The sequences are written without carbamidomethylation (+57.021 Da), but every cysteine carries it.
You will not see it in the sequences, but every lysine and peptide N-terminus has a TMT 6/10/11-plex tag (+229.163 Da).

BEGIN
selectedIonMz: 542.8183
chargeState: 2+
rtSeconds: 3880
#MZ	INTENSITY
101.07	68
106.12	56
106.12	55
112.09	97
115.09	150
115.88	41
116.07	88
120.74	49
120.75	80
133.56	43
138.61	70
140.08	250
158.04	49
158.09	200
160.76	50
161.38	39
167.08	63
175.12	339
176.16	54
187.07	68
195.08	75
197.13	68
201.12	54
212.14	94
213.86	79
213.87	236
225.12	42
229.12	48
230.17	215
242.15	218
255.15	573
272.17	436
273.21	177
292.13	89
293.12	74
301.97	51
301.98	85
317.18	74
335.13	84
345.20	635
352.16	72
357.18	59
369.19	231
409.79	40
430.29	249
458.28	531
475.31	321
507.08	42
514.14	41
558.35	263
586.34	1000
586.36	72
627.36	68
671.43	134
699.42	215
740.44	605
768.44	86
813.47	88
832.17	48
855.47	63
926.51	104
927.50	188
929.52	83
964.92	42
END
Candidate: DLQLNPR, almost certain
Modifications: only the fixed ones | Chemical formula: C44[13C]4H82N13[15N]O14 | Mass error: -1.8 ppm | Explained intensity: 62% | Backbone bonds with an ion: 6 of 6 | Protein: Splicing factor 3B subunit 3 (Sf3b3, Q9W0M7) | Protein positions: 922-928 | Neutral mass: 1083.622 Da | Order not fixed by the main ion series: none
Fragment matches:
immonium Q: 101.07
immonium R-NH3: 112.09
y(1)-NH3: 158.09
y(1): 175.12
cleaved tag: 230.17
LQ internal: 242.15
y(2)-NH3: 255.15
y(2): 272.17
b(1): 345.20
y(3)-NH3: 369.19
a(2): 430.29
b(2): 458.28
a(3): 558.35
b(3): 586.34
y(5): 627.36
a(4): 671.43
b(4): 699.42
y(6): 740.44
b(5): 813.47

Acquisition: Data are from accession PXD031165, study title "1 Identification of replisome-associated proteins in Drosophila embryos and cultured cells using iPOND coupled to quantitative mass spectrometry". Organism(s): Drosophila melanogaster. Sample details: material: whole embryos; time: 3-5 h after egg laying (post-MZT); extract: iPOND streptavidin pull-down of EdU-labelled nascent chromatin; multiplexed conditions: EdU pulse and thymidine chase replicates. Digestion protease: trypsin. Fragmentation technique: HCD.